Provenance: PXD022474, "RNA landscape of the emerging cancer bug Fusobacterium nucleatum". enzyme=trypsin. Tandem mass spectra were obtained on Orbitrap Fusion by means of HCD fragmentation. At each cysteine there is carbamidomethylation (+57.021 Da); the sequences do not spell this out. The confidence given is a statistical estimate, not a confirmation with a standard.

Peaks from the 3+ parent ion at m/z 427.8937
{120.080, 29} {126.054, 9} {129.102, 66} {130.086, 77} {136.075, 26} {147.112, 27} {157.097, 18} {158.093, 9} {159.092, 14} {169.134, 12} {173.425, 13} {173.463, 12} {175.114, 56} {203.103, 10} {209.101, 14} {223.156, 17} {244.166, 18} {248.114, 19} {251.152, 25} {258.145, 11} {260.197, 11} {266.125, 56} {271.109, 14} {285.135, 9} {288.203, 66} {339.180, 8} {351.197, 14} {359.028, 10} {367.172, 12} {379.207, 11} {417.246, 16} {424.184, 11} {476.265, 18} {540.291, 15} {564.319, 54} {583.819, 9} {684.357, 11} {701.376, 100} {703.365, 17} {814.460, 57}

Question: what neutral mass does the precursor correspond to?
With 1.00728 as the proton mass, (m/z − 1.00728) × 3 = 1280.659 Da.

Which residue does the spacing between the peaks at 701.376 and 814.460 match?
The gap comes to 113.084. The residue that fits is leucine or isoleucine (L/I), residue mass 113.084.

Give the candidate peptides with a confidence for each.
TTGAHLHFEIR (99%)

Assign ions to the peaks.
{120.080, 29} [F immonium] {126.054, 9} [n/a] {129.102, 66} [n/a] {130.086, 77} [n/a] {136.075, 26} [n/a] {147.112, 27} [n/a] {157.097, 18} [n/a] {158.093, 9} [y1-NH3] {159.092, 14} [n/a] {169.134, 12} [n/a] {173.425, 13} [n/a] {173.463, 12} [n/a] {175.114, 56} [n/a] {203.103, 10} [b2] {209.101, 14} [n/a] {223.156, 17} [n/a] {244.166, 18} [n/a] {248.114, 19} [n/a] {251.152, 25} [n/a] {258.145, 11} [n/a] {260.197, 11} [n/a] {266.125, 56} [internal-GAH] {271.109, 14} [n/a] {285.135, 9} [n/a] {288.203, 66} [y2] {339.180, 8} [n/a] {351.197, 14} [y5²⁺] {359.028, 10} [n/a] {367.172, 12} [internal-TGAH] {379.207, 11} [internal-GAHL] {417.246, 16} [y3] {424.184, 11} [n/a] {476.265, 18} [y7²⁺] {540.291, 15} [y9²⁺] {564.319, 54} [y4] {583.819, 9} [n/a] {684.357, 11} [y5-NH3] {701.376, 100} [y5] {703.365, 17} [n/a] {814.460, 57} [y6]

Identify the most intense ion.
m/z 701.376 represents y5, namely the last 5 residues (HFEIR), charge 1+.